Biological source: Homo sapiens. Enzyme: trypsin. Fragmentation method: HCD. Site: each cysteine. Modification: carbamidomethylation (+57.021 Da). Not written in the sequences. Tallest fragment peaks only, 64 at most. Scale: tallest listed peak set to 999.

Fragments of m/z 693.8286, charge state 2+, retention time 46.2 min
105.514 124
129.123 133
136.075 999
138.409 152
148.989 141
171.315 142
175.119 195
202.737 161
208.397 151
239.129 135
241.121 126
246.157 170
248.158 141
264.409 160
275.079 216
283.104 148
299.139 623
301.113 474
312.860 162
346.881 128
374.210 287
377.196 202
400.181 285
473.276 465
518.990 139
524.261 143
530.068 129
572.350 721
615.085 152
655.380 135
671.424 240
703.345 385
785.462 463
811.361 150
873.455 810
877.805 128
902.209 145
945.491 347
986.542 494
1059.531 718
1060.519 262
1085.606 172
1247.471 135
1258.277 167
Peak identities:
| m/z | ion |
|---|---|
| 175.119 | y1 |
| 246.157 | y2 |
| 374.210 | y3 |
| 473.276 | y4 |
| 572.350 | y5 |
| 671.424 | y6 |
| 785.462 | y7 |
| 945.491 | y8 |
| 1060.519 | y9 |
| 299.139 | a2 |
| 136.075 | immonium Y |
Possible peptides:
- YYN[Deamidated]CNVVVQAR [0.95]
Mods: deamidation on N3
Formula: C60H91N17O19S
Precursor error: +2.1 ppm
Matched intensity: 40%
Backbone bonds with an ion: 9 of 10
Source protein: Thrombospondin type-1 domain-containing protein 4 (THSD4, Q6ZMP0)
Residues: 979-989
Protein's organism: Homo sapiens
Neutral mass: 1385.643 Da
Order not shown by the fragments: none